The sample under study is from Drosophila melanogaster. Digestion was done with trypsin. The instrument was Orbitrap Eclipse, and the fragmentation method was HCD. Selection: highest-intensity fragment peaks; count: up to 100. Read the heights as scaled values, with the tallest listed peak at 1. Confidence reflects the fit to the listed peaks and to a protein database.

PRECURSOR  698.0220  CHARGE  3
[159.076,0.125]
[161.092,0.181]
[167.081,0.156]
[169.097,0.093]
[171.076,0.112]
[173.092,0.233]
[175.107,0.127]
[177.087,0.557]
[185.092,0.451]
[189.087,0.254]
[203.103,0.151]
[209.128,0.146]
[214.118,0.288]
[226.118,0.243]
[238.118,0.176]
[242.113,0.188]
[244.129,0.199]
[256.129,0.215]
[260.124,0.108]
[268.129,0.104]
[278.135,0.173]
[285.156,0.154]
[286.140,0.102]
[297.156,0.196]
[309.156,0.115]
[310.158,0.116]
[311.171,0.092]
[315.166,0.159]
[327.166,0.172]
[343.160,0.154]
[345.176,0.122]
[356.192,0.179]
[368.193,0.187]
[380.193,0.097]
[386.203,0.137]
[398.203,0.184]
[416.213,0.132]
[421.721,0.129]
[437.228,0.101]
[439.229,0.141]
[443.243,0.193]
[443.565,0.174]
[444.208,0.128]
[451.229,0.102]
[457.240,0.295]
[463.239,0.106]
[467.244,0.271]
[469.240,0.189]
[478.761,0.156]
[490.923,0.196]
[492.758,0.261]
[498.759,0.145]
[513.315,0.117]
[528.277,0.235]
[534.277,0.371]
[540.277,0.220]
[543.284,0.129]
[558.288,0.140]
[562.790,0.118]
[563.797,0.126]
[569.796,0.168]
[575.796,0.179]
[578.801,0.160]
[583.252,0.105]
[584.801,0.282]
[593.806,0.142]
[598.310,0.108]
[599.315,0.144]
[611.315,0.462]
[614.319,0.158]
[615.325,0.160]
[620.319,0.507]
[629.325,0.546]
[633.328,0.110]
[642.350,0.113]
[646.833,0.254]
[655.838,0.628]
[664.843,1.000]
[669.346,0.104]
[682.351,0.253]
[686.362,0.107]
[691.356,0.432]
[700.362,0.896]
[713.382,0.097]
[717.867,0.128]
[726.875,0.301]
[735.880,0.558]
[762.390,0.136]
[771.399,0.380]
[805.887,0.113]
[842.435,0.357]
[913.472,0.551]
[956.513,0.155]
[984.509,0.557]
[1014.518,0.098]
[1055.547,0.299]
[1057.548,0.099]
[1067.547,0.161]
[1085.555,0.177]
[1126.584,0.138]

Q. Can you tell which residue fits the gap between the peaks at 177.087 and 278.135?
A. The observed gap, 101.048, agrees with the residue mass of threonine (T), 101.048.

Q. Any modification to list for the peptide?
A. No, there is none to report.

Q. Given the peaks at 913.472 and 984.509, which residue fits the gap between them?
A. It works out to 71.037, which fits alanine (A) (residue mass 71.037).

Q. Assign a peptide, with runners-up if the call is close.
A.
* DRLKEEAAATTAAAAAATTTSA: 0.99

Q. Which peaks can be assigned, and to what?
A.
664.843 → b13^2
700.362 → b14^2
655.838 → b13-18^2
735.880 → b15^2
177.087 → y2
984.509 → b9
913.472 → b8
629.325 → b12^2
620.319 → b12-18^2
185.092 → int(TT-18)
691.356 → b14-18^2
771.399 → b6
534.277 → b10-18^2
842.435 → b7
726.875 → b15-18^2
457.240 → b8^2
214.118 → int(AAA)
584.801 → b11-18^2
492.758 → b9^2
189.087 → int(TS)
226.118 → int(AAT-18)
173.092 → int(AT)
244.129 → int(AAT)
368.193 → b3-17
161.092 → int(TS-28)
1085.555 → b10
278.135 → y3
1067.547 → b10-18
315.166 → int(AAAT)
956.513 → a9
285.156 → int(AAAA)
343.160 → int(EAAA)
203.103 → int(TT)
593.806 → b11^2
386.203 → b6^2
762.390 → b16-18^2
421.721 → b7^2
543.284 → b10^2
175.107 → int(TT-28)
159.076 → y2-18
345.176 → int(AATT)
513.315 → b4
642.350 → b5
171.076 → int(TS-18)
260.124 → y3-18

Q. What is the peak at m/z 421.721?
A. m/z 421.721: b7^2, the first 7 residues (DRLKEEA), charge 2+.

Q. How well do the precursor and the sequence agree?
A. The calculated m/z is 698.0221, so the error is -0.1 ppm.

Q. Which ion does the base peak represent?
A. The signal at m/z 664.843 is annotated b13^2: the first 13 residues (DRLKEEAAATTAA), charge 2+.

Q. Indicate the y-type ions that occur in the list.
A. y2 and y3.